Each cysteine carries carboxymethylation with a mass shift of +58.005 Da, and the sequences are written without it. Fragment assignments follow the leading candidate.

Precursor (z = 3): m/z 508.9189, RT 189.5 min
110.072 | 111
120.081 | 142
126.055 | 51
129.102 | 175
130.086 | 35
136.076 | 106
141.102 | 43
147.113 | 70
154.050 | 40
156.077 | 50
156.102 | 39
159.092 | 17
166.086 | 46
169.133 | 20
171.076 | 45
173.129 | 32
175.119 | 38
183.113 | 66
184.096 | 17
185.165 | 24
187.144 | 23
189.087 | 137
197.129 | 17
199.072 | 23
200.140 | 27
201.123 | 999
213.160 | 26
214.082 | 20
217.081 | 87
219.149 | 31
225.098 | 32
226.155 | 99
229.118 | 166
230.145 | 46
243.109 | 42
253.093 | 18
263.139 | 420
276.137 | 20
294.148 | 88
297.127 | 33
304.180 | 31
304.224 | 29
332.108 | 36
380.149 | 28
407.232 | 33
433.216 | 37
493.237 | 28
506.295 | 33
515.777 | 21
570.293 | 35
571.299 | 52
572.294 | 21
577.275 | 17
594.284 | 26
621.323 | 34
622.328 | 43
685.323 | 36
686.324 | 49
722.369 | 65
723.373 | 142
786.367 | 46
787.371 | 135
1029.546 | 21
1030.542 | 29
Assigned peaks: nothing assigned
Peptide: unidentified

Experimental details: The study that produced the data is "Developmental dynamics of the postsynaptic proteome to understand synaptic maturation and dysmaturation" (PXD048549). The study covers Callithrix jacchus and Mus musculus. Proteolysis was carried out with trypsin. The spectra come from Q Exactive HF-X, and fragmentation was by HCD.